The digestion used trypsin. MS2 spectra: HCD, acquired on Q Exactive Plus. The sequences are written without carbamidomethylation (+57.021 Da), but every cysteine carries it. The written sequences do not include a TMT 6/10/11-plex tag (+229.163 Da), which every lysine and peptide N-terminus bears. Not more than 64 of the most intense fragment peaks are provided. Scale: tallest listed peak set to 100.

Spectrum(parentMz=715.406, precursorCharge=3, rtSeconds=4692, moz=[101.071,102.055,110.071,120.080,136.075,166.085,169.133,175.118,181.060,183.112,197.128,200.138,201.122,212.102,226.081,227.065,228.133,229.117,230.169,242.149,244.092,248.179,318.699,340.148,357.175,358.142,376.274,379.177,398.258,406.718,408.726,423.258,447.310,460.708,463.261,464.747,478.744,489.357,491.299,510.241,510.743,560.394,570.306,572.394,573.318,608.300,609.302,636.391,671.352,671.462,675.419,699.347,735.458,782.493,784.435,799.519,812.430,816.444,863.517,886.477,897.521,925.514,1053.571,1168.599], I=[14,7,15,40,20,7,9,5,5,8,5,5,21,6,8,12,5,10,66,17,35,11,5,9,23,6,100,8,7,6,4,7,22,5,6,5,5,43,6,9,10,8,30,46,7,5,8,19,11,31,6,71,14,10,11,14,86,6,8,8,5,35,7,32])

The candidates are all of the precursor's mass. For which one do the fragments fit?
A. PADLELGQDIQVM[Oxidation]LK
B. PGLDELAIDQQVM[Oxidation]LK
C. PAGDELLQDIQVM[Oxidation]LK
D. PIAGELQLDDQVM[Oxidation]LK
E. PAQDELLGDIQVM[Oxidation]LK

Choice C, PAGDELLQDIQVM[Oxidation]LK. Matches (b and y ions) = 10 for A, 7 for B, 13 for C, 6 for D and 9 for E.

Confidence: 99%
Interpreted peaks: 101.071 [Q immonium], 102.055 [E immonium], 200.138 [internal QV-CO], 201.122 [internal DI-CO], 228.133 [internal QV], 229.117 [internal DI], 230.169 [whole tag], 242.149 [internal LQ], 244.092 [internal QD], 318.699 [y3²⁺], 357.175 [internal LQD], 376.274 [y1], 398.258 [b2], 489.357 [y2], 570.306 [b4], 572.394 [y3-CH4SO], 636.391 [y3], 671.352 [a5], 671.462 [y4-CH4SO], 699.347 [b5], 735.458 [y4], 784.435 [a6], 799.519 [y5-CH4SO], 812.430 [b6], 863.517 [y5], 897.521 [a7], 925.514 [b7], 1053.571 [b8], 1168.599 [b9]